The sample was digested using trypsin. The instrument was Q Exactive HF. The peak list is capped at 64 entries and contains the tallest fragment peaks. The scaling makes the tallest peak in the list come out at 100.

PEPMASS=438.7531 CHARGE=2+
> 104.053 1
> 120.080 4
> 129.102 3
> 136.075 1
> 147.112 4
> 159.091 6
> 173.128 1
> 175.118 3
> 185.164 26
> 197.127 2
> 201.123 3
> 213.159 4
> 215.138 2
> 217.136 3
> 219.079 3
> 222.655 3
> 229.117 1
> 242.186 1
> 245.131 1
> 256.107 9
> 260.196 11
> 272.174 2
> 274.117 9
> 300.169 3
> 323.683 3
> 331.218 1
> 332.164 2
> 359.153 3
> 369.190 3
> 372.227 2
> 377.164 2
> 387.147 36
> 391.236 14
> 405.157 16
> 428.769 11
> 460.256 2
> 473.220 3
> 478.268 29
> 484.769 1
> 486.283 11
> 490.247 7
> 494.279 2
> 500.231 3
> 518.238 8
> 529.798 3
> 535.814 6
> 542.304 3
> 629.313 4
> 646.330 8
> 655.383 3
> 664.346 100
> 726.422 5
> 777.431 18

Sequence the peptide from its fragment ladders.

For precursor m/z 438.7531 and charge 2+: neutral mass 875.492 Da.

y series read C-terminus first; origin at water plus a proton (19.018):
y1 147.112: +128.094 = K
y2 260.196: +113.084 = L/I
y3 391.236: +131.040 = M
y4 478.268: +87.032 = S
y5 664.346: +186.078 = W
y6 777.431: +113.085 = L/I
Spacing between the final y ion and MH+: 99.07 = V

The peptide in the match is VIWSMIK, at 875.494 Da by calculation. The mass differences alone cannot distinguish L from I.

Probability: 99%
Peak annotations: 147.112 -> y_1 | 260.196 -> y_2 | 391.236 -> y_3 | 478.268 -> y_4 | 664.346 -> y_5 | 777.431 -> y_6 | 213.159 -> b_2 | 129.102 -> y_1-H2O | 242.186 -> y_2-H2O | 460.256 -> y_4-H2O | 646.330 -> y_5-H2O | 185.164 -> a_2 | 217.136 -> internal-MI-CO | 219.079 -> internal-SM | 245.131 -> internal-MI | 256.107 -> internal-WS-H2O | 272.174 -> internal-IW-CO | 274.117 -> internal-WS | 300.169 -> internal-IW | 332.164 -> internal-SMI | 387.147 -> internal-WSM-H2O | 405.157 -> internal-WSM | 518.238 -> internal-IWSM | 104.053 -> imm(M) | 159.091 -> imm(W)